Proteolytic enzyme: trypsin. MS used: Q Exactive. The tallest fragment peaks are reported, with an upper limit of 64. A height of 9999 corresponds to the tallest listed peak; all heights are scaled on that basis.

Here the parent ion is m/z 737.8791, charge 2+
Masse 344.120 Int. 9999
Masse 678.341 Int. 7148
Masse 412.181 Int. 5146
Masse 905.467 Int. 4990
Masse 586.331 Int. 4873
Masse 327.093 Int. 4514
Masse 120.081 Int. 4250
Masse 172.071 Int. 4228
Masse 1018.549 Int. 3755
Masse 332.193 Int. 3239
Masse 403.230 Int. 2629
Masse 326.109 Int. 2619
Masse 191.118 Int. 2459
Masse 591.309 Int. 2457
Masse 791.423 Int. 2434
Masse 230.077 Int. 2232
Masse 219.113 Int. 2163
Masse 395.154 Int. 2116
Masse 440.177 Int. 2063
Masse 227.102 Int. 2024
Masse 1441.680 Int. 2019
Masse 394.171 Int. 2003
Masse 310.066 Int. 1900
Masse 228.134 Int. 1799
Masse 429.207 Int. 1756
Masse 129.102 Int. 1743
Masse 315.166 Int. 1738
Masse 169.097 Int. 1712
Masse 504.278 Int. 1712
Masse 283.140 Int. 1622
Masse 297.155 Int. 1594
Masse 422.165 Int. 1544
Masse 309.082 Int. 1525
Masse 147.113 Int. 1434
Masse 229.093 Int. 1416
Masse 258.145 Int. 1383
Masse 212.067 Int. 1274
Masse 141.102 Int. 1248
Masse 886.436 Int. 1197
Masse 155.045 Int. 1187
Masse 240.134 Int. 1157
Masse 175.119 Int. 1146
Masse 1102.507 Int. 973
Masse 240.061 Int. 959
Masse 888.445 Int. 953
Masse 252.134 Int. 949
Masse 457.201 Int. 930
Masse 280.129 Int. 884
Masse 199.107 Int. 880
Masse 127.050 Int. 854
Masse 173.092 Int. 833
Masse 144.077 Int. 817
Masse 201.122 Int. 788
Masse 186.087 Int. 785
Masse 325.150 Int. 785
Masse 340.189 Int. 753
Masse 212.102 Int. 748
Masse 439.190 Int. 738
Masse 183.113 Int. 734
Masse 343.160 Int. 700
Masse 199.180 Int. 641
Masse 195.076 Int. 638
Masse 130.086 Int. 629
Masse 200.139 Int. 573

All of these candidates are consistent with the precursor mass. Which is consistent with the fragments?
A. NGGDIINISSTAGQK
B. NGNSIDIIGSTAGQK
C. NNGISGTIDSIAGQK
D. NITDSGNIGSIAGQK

The answer is A.

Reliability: 99%
Ions assigned: {"147.113": "y1", "332.193": "y3", "403.230": "y4", "504.278": "y5", "591.309": "y6", "678.341": "y7", "791.423": "y8", "905.467": "y9", "1018.549": "y10", "172.071": "b2", "229.093": "b3", "344.120": "b4", "457.201": "b5", "129.102": "y1-H2O", "130.086": "y1-NH3", "258.145": "y2-NH3", "315.166": "y3-NH3", "888.445": "y9-NH3", "155.045": "b2-NH3", "212.067": "b3-NH3", "326.109": "b4-H2O", "327.093": "b4-NH3", "439.190": "b5-H2O", "440.177": "b5-NH3", "144.077": "a2", "429.207": "a5", "173.092": "internal TA", "183.113": "internal IS-H2O", "186.087": "internal GQ", "200.139": "internal IN-CO", "201.122": "internal IS", "228.134": "internal IN", "230.077": "internal GGD", "343.160": "internal GGDI"}
Likely co-fragmented peptide: FATPANPAPELSENGEPGKER, 3+, precursor 737.69. Ions: y1 175.119, b2 219.113, y5 586.331, y8 886.436, y10 1102.507, y13 1441.680